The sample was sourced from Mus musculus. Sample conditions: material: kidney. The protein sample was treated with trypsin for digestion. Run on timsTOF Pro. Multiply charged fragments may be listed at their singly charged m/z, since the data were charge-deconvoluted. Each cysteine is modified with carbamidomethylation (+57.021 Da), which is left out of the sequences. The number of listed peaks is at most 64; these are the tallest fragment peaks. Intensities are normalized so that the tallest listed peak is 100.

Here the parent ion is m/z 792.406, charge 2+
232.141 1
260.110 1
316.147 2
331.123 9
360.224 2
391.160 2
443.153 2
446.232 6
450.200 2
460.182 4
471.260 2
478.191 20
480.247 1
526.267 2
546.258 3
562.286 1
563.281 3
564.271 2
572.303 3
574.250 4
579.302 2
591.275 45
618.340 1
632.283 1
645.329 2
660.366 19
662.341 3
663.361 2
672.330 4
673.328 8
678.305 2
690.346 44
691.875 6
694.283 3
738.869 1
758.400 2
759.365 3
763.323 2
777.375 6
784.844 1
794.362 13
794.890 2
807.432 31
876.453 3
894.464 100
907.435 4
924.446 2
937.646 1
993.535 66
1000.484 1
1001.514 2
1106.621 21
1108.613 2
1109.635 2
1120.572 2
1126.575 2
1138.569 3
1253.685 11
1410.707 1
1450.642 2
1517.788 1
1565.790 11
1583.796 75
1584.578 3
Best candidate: SDQFLVSFK(+86.04)DVGR
Probability correct: 90%
Other contenders: -
Formula: C71H110N18O23 | Bond coverage: 8 of 12 | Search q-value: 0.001 | From protein: ATP synthase F(1) complex subunit gamma, mitochondrial (Atp5f1c, Q91VR2) | Residues: 146-158 | Protein's organism: Mus musculus
Fragment assignments:
894.46  y7
1583.80  prec
993.54  y8
591.28  b5
690.35  b6
807.43  y6
1106.62  y9
478.19  b4
660.37  y5
1253.69  y10
331.12  b3
446.23  y4
777.38  b7
460.18  b4-H2O
574.25  b5-NH3
672.33  b6-H2O
876.45  y7-H2O
1138.57  b9
563.28  a5
759.37  b7-H2O
450.20  a4
360.22  int(FLV)
924.45  b8
391.16  int(DQF)
1120.57  b9-H2O
232.14  y2
618.34  y10-H2O++